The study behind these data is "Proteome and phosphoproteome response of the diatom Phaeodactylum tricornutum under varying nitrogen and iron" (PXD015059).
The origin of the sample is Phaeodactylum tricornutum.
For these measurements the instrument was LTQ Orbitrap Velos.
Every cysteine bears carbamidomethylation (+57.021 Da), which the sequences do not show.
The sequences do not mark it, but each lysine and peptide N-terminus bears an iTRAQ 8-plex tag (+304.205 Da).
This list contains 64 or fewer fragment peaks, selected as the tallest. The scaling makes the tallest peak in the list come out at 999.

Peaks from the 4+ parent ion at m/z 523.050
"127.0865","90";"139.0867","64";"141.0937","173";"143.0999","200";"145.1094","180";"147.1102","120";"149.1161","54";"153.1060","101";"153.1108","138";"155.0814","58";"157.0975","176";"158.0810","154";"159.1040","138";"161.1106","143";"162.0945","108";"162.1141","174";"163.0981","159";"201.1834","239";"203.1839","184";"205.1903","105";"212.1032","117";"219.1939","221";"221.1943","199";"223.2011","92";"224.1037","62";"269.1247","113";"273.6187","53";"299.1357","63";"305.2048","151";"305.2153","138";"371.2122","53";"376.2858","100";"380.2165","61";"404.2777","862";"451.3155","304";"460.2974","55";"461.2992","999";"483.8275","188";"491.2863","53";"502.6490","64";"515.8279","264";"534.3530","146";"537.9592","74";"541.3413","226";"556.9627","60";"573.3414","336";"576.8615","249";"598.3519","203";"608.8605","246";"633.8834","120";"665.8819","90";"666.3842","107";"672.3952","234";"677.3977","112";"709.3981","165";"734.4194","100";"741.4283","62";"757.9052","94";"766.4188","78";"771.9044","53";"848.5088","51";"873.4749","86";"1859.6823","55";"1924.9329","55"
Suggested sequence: VGPNSNADKM(ox)K (confidence 99%)
Modifications: oxidation on M10
Formula: C68[13C]21H153N24[15N]3O27S
Calculated monoisotopic mass: 2088.1766 Da
Intensity explained: 59%
Measured neutral mass: 2088.171 Da
Residues the ladder does not order: none
Identified fragments: 451.3155 -> y1, 598.3519 -> y2, 515.8279 -> y3²⁺, 573.3414 -> y4²⁺, 608.8605 -> y5²⁺, 665.8819 -> y6²⁺, 709.3981 -> y7²⁺, 766.4188 -> y8²⁺, 404.2777 -> b1, 461.2992 -> b2, 672.3952 -> b4, 873.4749 -> b6, 534.3530 -> y2-CH4SO, 483.8275 -> y3-CH4SO²⁺, 541.3413 -> y4-CH4SO²⁺, 576.8615 -> y5-CH4SO²⁺, 633.8834 -> y6-CH4SO²⁺, 677.3977 -> y7-CH4SO²⁺, 734.4194 -> y8-CH4SO²⁺, 757.9052 -> y8-NH3²⁺, 376.2858 -> a1, 127.0865 -> GP-CO internal, 155.0814 -> GP internal, 212.1032 -> PN internal, 269.1247 -> GPN internal, 299.1357 -> PNS internal, 305.2153 -> tag ion, 666.3842 -> y6²⁺ iso1